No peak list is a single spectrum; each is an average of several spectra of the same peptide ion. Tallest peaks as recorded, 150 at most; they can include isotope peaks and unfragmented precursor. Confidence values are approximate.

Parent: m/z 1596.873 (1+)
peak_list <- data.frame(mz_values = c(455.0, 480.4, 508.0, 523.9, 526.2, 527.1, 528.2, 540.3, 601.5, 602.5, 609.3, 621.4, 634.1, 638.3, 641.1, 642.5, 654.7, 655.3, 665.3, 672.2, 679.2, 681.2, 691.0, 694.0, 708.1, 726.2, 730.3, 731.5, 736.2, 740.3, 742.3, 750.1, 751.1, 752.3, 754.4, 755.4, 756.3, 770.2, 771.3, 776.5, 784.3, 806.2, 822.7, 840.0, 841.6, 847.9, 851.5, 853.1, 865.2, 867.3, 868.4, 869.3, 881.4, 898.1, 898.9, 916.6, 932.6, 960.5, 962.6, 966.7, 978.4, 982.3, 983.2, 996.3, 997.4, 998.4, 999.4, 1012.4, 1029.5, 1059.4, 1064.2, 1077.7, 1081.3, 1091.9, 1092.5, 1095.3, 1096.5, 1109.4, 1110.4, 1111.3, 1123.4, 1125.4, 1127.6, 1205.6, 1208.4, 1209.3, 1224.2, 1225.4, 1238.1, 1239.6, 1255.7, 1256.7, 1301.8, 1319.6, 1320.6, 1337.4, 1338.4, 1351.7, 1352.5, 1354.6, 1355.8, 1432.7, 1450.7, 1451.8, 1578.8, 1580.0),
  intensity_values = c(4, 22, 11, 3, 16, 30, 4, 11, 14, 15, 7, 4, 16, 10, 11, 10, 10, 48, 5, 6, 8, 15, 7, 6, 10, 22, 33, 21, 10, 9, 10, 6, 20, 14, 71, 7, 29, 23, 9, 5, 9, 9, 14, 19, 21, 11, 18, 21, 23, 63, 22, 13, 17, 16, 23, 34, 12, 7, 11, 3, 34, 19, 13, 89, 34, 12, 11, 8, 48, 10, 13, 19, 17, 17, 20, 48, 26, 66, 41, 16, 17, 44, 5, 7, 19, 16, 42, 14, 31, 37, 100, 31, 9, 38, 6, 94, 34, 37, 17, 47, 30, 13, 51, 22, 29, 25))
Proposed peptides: {"IEVPEIGEEVIEIK": 0.99}
Mods: none
Calculated monoisotopic mass: 1595.8658 Da
Explained intensity: 35%
Protein: Transcription termination/antitermination protein NusA (nusA, P0AFF6)
Peak labels: 730.3 (y6), 916.6 (y8), 1029.5 (y9), 1255.7 (y11), 1354.6 (y12), 681.2 (b6), 867.3 (b8), 996.3 (b9), 1095.3 (b10), 1208.4 (b11), 1450.7 (b13), 978.4 (b9-H2O), 1319.6 (b12-H2O), 1432.7 (b13-H2O), 1578.8 (p-H2O), 868.4 (b8 isotope), 997.4 (b9 isotope), 1096.5 (b10 isotope), 1209.3 (b11 isotope), 1256.7 (y11 isotope), 1320.6 (b12-H2O isotope), 1451.8 (b13 isotope)

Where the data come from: The sample was taken from Escherichia coli. Fragmentation was done with CID. Expect fragment mass errors of up to 0.5 m/z.